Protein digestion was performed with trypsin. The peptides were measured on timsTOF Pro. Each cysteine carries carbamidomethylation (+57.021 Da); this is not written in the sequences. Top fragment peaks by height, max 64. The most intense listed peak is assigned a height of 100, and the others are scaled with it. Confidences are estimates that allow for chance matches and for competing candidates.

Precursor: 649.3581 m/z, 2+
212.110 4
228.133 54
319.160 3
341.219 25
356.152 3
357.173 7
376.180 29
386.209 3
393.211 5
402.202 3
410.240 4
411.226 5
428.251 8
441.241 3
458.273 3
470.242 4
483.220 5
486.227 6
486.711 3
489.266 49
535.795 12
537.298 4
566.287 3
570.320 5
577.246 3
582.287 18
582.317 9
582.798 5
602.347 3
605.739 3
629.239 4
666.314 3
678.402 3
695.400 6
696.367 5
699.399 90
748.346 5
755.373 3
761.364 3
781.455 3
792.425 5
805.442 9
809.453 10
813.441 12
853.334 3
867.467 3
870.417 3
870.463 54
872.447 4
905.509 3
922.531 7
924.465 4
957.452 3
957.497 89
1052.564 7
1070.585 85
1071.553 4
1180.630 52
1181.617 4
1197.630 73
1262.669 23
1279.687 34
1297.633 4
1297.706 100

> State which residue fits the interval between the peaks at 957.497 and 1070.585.
The gap comes to 113.088. The residue that fits is leucine or isoleucine (L/I), residue mass 113.084.

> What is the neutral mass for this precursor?
1296.702 Da, found by subtracting 1.00728 from the m/z and multiplying the difference by 2.

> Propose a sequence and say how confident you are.
VQLSGNPILGDGK (confidence 0.99)

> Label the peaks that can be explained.
b2 228.133
y3 319.160
b3 341.219
y4 376.180
b4-18 410.240
b4-17 411.226
b4 428.251
y10-18^2 470.242
y5 489.266
y11^2 535.795
b6-17 582.287
y6 602.347
b7 696.367
y7 699.399
a8 781.455
b8-17 792.425
b8 809.453
y8 813.441
y9 870.463
b9-17 905.509
b9 922.531
y10 957.497
y11-18 1052.564
y11 1070.585
y12-18 1180.630
y12-17 1181.617
prec 1297.706

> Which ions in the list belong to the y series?
y3, y4, y5, y6, y7, y8, y9, y10 and y11.

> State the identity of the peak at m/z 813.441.
m/z 813.441 is assigned as y8, that is, the last 8 residues (NPILGDGK), charge 1+.

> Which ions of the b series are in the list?
b2, b3, b4, b7, b8 and b9.